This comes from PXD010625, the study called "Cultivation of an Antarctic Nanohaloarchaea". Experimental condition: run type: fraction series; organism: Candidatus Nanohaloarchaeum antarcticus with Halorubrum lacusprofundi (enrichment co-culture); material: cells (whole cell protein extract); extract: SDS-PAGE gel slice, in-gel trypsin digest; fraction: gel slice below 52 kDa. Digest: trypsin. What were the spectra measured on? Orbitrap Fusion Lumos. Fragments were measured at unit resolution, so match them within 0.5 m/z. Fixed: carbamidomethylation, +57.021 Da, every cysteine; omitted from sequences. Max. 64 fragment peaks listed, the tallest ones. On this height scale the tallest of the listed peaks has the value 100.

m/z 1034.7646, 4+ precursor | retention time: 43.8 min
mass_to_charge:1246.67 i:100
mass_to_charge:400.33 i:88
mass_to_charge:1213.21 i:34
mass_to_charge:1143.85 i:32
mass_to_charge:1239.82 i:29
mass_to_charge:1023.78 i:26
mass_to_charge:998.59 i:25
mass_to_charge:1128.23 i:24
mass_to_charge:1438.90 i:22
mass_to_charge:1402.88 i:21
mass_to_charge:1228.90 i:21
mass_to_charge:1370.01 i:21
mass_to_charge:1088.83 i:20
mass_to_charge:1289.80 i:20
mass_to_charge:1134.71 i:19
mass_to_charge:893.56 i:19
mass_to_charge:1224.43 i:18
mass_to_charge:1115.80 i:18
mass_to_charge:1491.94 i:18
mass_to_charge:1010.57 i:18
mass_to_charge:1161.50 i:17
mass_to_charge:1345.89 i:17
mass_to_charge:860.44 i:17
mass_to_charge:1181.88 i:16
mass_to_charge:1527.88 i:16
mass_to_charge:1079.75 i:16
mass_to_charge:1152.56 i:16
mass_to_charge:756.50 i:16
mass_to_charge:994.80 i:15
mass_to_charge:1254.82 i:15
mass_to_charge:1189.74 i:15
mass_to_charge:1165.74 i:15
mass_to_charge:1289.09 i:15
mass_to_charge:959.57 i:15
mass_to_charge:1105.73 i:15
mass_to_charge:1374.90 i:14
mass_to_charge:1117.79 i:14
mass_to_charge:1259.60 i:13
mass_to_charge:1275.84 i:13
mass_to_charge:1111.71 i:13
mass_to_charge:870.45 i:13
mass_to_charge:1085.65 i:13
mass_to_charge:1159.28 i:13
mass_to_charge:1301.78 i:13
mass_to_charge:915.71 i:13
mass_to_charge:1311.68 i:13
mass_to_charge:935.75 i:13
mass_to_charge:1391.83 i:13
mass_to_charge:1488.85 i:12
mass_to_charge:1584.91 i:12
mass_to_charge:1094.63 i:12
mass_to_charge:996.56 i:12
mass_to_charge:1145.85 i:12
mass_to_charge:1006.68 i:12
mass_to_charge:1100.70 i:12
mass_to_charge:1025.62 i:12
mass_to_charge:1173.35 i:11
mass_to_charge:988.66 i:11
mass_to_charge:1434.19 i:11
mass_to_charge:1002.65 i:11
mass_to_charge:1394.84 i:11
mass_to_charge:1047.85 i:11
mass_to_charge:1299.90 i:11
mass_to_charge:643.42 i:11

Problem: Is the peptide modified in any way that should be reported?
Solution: No.

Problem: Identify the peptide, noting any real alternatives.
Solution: VPDGVTDADQYVADITNADAVREAMEGVGAVIHLAGDPRK
Probability: 0.99

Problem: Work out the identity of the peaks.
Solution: y_3 = 400.33; y_6 = 643.42; y_7 = 756.50; y_8 = 893.56; y_9 = 1006.68; y_10 = 1105.73; y_21^2 = 1088.83; y_23^2 = 1181.88; y_25^2 = 1289.09; y_26^2 = 1345.89; y_28^2 = 1438.90; y_37^3 = 1275.84; b_9 = 870.45; b_10 = 998.59; b_11 = 1161.50; b_22^2 = 1143.85; b_27^2 = 1402.88; b_37^3 = 1246.67; y_9-H2O = 988.66